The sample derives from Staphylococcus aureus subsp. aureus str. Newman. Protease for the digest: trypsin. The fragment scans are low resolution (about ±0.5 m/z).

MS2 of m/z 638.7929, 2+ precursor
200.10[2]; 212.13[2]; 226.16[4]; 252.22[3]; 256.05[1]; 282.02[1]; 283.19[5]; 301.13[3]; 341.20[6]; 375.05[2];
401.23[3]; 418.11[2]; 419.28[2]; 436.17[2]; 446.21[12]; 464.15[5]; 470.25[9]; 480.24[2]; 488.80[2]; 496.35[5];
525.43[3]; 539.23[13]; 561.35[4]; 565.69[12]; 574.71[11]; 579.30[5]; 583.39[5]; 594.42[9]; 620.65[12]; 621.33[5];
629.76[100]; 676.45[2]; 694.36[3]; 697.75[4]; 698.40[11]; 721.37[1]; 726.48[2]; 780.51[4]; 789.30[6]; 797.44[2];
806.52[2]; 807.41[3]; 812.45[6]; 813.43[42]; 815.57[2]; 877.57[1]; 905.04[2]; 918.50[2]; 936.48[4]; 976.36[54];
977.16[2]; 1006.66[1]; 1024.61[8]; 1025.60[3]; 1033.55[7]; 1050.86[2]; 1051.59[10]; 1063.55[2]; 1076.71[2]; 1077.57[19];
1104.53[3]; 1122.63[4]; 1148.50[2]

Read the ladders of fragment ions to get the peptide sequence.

The precursor at m/z 638.7929, charge 2+, has a neutral mass of 1275.571 Da.

Starting from water plus a proton (19.018), the y series reads from the C-terminus:
y ion 226.16: +207.14 = unidentified residues
y ion 341.20: +115.04 = D
y ion 470.25: +129.05 = E
y ion 583.39: +113.14 = L/I
y ion 698.40: +115.01 = D
y ion 813.43: +115.03 = D
y ion 976.36: +162.93 = Y
y ion 1077.57: +101.21 = T
Step from the last y ion to MH+: 199.01 = possibly A + K/Q

b fragments, read from the N-terminus, starting with one proton (1.007):
b ion 200.10: +199.09 = possibly A + K/Q
b ion 301.13: +101.03 = T
b ion 464.15: +163.02 = Y
b ion 579.30: +115.15 = D
b ion 694.36: +115.06 = D
b ion 807.41: +113.05 = L/I
b ion 936.48: +129.07 = E
b ion 1051.59: +115.11 = D
b ion 1122.63: +71.04 = A
Whole peptide (MH+, less water) minus the last b ion: 135.94 = unidentified residues

These steps get as far as <gap 199.09>TYDDLEDA<gap 135.94>, leaving the gaps open. L = Leu or Ile.

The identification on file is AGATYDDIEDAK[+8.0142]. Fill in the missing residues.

AGA weighs 199.096, for the gap of 199.09.
K[+8.0142] weighs 136.109, for the gap of 135.94.
Whole peptide: calculated 1275.571 Da, measured 1275.571.

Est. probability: 99%
Annotated peaks:
ion	m/z
p-18(2+)	629.76
y8	976.36
y7	813.43
y9	1077.57
y9(2+)	539.23
b5-18	446.21
y10(2+)	574.71
y6	698.40
b10	1051.59
y11-18(2+)	594.42
y4	470.25
b10-18	1033.55
y3	341.20
b8-18	789.30
y5	583.39
b4-18	283.19
b5	464.15
b6	579.30
y2	226.16
b9	936.48
b11	1122.63
b6-18	561.35
b8	807.41
b11-18	1104.53
b4	301.13
b7	694.36
b7-18	676.45
y8 isotope	977.16
a5	436.17
b9-18	918.50
b3	200.10